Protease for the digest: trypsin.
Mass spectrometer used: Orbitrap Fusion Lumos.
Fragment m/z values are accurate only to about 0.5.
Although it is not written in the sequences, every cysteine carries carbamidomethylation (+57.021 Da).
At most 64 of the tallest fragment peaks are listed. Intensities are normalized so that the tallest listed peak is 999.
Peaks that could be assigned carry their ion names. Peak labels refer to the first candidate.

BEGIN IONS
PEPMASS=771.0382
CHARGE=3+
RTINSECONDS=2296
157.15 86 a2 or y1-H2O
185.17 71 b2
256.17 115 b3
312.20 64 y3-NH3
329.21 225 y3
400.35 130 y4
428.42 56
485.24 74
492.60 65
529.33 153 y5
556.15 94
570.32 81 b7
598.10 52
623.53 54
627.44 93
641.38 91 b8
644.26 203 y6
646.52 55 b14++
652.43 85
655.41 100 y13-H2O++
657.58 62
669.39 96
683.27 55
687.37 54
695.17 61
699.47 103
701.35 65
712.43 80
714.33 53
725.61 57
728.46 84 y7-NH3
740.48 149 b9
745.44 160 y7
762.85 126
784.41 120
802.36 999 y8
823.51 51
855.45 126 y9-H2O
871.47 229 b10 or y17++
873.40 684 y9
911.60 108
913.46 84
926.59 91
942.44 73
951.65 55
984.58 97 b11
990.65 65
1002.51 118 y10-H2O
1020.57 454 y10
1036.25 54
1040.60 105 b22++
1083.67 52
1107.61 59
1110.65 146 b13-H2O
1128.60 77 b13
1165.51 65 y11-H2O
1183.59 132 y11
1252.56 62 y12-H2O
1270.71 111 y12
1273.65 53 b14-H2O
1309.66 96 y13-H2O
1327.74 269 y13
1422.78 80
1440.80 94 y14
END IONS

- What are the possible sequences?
  AIAAGADAVMLGSYFAGTDEAPGR, probability 99%

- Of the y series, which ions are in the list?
  y3, y4, y5, y6, y7, y8, y9, y10, y11, y12, y13 and y14.

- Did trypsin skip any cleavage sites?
  Missed sites: 0.

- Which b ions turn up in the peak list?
  b2, b3, b7, b8, b9, b11, b13, b14 and b22.

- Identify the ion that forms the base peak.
  The ion observed at m/z 802.36 is y8. It represents the last 8 residues (GTDEAPGR), charge 1+.